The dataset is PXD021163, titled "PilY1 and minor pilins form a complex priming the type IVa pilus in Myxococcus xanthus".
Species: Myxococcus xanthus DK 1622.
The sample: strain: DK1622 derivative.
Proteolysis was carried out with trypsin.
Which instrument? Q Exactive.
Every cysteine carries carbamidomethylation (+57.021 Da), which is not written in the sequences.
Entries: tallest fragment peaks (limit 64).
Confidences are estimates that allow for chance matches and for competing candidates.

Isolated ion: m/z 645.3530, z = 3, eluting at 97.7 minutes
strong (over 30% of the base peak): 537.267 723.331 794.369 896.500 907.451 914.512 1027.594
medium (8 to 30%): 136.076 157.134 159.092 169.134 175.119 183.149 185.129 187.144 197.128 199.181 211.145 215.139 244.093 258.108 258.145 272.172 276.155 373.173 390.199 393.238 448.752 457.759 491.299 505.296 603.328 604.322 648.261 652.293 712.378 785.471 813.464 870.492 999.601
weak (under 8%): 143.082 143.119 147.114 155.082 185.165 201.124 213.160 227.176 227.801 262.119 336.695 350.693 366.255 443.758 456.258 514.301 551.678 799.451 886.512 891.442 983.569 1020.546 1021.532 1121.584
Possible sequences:
  ALDRFPLTLIAADFNEK (99%)
Mods: none | Share of listed intensity explained: 77% | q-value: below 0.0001 | Protein: Polyketide synthase (MXAN_3938, Q1D5F5) | Neutral mass: 1933.037 Da
Matched peaks: y(1)+ = 147.114, y(2)+ = 276.155, y(3)+ = 390.199, y(4)+ = 537.267, y(5)+ = 652.293, y(6)+ = 723.331, y(7)+ = 794.369, y(8)+ = 907.451, y(9)+ = 1020.546, y(10)+ = 1121.584, b(2)+ = 185.129, b(4)+ = 456.258, b(5)+ = 603.328, b(6)++ = 350.693, b(7)+ = 813.464, b(8)+ = 914.512, b(8)++ = 457.759, b(9)+ = 1027.594, b(9)++ = 514.301, y(2)-H2O+ = 258.145, y(3)-NH3+ = 373.173, b(8)-H2O+ = 896.500, b(8)-H2O++ = 448.752, b(9)-H2O++ = 505.296, a(2)+ = 157.134, a(7)+ = 785.471, a(8)+ = 886.512, a(9)+ = 999.601, int(AA) = 143.082, int(PL-CO) = 183.149, int(LT-CO) = 187.144, int(LT-H2O) = 197.128, int(LI-CO) = 199.181, int(PL) = 211.145, int(LT) = 215.139, int(LI) = 227.176, int(NE) = 244.093, int(AAD) = 258.108, int(FN) = 262.119